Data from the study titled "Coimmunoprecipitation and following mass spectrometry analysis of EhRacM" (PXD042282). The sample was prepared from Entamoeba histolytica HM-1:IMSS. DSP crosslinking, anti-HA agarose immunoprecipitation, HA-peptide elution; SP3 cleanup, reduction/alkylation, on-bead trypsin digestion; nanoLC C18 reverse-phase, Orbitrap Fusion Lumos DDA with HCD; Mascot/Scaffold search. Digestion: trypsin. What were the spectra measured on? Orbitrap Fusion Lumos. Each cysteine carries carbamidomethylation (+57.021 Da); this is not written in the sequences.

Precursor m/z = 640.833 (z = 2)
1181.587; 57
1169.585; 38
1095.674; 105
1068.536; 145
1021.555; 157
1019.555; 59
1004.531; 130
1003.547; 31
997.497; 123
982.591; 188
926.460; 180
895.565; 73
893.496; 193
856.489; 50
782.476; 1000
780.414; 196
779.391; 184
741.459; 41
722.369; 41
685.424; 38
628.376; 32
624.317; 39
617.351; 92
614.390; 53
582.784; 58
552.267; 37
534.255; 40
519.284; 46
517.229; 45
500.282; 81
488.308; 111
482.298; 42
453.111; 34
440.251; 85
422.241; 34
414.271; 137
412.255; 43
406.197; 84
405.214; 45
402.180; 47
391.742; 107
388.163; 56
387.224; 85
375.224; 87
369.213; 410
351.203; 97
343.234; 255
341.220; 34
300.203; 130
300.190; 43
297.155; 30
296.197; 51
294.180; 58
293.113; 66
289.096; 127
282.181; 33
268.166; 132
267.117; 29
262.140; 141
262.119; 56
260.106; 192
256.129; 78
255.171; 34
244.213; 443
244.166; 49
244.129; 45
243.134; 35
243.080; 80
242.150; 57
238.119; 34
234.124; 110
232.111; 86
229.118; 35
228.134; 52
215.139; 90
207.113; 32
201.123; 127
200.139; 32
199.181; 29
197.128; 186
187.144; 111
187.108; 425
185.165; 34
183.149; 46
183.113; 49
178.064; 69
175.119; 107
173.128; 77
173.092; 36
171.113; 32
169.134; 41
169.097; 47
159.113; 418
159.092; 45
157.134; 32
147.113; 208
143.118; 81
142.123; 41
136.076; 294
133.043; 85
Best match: VCQLYELLDK - near certain
PTMs: only the fixed ones
Elemental formula: C57H93N13O18S
Calculated monoisotopic mass: 1279.6482 Da
Intensity explained: 24%
Cleavages seen: 9 of 9
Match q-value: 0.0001
Source protein: Cullin family profile domain-containing protein (EHI_179950, C4M646)
Location: 44-53
Taxon: Entamoeba histolytica
Observed mass: 1279.651 Da
Assignments: 147.113 y1; 262.140 y2; 375.224 y3; 488.308 y4; 617.351 y5; 780.414 y6; 893.496 y7; 1021.555 y8; 1181.587 y9; 260.106 b2; 388.163 b3; 244.129 y2-H2O; 1003.547 y8-H2O; 1004.531 y8-NH3; 582.784 y9-NH3 2+; 232.111 a2; 402.180 internal-CQL; 405.214 internal-QLY; 406.197 internal-LYE; 519.284 internal-LYEL; 534.255 internal-QLYE; 133.043 C(cam) immonium; 136.076 Y immonium
Apparently also in the isolation window: SVLSIPASIAPVK, charge 2, m/z 641.39; its peaks: 187.108 b2; 300.190 b3; 343.234 y3; 387.224 b4; 414.271 y4; 614.390 y6; 685.424 y7; 782.476 y8; 895.565 y9; 982.591 y10; 1095.674 y11